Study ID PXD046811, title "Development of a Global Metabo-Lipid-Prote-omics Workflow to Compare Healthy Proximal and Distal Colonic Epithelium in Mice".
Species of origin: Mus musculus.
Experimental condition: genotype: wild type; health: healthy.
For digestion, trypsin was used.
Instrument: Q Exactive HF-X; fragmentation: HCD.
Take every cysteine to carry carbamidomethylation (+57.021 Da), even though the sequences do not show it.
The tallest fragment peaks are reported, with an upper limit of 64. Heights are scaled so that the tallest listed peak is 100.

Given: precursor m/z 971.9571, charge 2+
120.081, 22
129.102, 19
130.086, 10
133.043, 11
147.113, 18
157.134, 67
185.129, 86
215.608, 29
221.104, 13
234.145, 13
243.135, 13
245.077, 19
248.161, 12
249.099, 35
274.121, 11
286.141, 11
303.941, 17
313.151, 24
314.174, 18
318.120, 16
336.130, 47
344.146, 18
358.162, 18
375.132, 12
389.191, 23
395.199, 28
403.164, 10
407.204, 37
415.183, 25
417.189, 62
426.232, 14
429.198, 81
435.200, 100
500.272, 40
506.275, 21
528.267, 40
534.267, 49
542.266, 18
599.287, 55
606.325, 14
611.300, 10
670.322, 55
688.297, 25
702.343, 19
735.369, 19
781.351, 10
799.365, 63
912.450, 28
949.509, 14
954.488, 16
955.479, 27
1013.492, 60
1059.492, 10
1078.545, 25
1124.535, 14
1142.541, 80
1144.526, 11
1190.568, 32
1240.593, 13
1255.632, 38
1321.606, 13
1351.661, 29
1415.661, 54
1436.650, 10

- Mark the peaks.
  147.113 (y1) | 248.161 (y2) | 395.199 (y3) | 542.266 (y4) | 599.287 (y5) | 670.322 (y6) | 799.365 (y7) | 912.450 (y8) | 1013.492 (y9) | 1142.541 (y10) | 1255.632 (y11) | 1415.661 (y12) | 185.129 (b2) | 314.174 (b3) | 429.198 (b4) | 528.267 (b5) | 688.297 (b6) | 129.102 (y1-H2O) | 130.086 (y1-NH3) | 606.325 (y6-CH4SO) | 735.369 (y7-CH4SO) | 781.351 (y7-H2O) | 1078.545 (y10-CH4SO) | 1124.535 (y10-H2O) | 1351.661 (y12-CH4SO) | 157.134 (a2) | 500.272 (a5) | 243.135 (int LE) | 245.077 (int ED) | 274.121 (int CI) | 344.146 (int EDV) | 358.162 (int LED) | 375.132 (int DVC) | 403.164 (int CIE) | 120.081 (Imm-F) | 133.043 (Imm-C(cam))

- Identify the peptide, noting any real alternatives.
  #1 ALEDVCIETIEAGFM[+15.9949]TK [90%]

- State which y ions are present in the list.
  y1, y2, y3, y4, y5, y6, y7, y8, y9, y10, y11 and y12.

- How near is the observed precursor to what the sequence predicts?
  The theoretical m/z is 971.9605, which gives an error of -3.5 ppm.